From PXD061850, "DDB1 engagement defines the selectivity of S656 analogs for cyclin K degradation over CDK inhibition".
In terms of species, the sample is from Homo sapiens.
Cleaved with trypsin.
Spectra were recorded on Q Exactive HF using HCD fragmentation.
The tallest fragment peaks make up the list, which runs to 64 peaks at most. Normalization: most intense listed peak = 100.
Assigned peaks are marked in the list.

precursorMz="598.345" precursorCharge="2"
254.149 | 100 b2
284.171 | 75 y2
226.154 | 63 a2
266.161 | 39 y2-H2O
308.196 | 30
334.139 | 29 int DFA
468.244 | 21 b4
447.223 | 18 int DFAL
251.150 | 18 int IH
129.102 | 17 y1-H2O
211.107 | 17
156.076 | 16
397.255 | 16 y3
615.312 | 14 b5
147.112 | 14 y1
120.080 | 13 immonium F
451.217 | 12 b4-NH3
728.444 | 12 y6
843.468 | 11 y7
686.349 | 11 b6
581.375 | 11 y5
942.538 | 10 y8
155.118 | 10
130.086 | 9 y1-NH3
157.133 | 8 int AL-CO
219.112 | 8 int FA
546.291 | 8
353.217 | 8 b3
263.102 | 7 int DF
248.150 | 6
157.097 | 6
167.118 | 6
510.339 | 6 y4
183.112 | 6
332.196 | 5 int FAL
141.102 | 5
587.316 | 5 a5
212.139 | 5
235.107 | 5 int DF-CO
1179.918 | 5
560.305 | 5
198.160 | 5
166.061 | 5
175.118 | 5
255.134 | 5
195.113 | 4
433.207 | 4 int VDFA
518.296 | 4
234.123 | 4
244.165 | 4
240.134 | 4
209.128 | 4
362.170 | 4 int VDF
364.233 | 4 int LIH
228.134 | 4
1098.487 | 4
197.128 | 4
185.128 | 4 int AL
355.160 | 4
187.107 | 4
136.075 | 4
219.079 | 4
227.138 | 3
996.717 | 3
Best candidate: [Delta:H(2)C(2)]-LNVDFALIHK (confidence 0.90)
Mods: an acetaldehyde adduct on the N-terminus
Calculated monoisotopic mass: 1194.6761 Da
Bonds covered: 8 of 9
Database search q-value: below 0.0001
Measured neutral mass: 1194.675 Da